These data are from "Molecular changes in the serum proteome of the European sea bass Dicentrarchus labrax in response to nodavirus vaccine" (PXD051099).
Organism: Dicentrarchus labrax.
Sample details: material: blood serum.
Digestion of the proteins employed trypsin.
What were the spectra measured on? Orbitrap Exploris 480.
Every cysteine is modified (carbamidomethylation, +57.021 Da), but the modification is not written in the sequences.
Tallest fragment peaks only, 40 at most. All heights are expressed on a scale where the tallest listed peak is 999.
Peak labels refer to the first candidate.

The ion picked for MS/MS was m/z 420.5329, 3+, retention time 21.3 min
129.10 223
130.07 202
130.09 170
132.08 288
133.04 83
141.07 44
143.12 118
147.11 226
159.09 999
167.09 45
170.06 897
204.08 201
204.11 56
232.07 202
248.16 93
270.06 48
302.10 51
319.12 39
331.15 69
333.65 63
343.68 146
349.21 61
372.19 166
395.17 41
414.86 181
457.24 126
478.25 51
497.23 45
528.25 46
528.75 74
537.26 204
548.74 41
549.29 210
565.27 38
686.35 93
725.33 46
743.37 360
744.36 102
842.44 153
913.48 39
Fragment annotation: 147.11 y(1) +K | 248.16 y(2) +T | 349.21 y(3) +T | 478.25 y(4) +E | 549.29 y(5) +A | 686.35 y(6) +H | 343.68 y(6)^2+ | 743.37 y(7) +G | 372.19 y(7)^2+ | 842.44 y(8) +V | 913.48 y(9) +A | 457.24 y(9)^2+ | 537.26 y(10)^2+ +C | 129.10 y(1)-H2O | 130.09 y(1)-NH3 | 528.25 y(10)-H2O^2+ | 528.75 y(10)-NH3^2+ | 319.12 a(2) | 414.86 precursor-NH3^3+ | 204.08 int(CA-CO) | 232.07 int(CA) | 331.15 int(CAV) | 395.17 int(GHAE) | 133.04 immonium C(cam) | 159.09 immonium W
Best hit: WCAVGHAETTK
Conf.: 0.99
Modifications: only the fixed ones
Chemical formula: C54H82N16O17S
Explained intensity: 67%
Precursor neutral mass: 1258.577 Da
Stretches of unproven order: none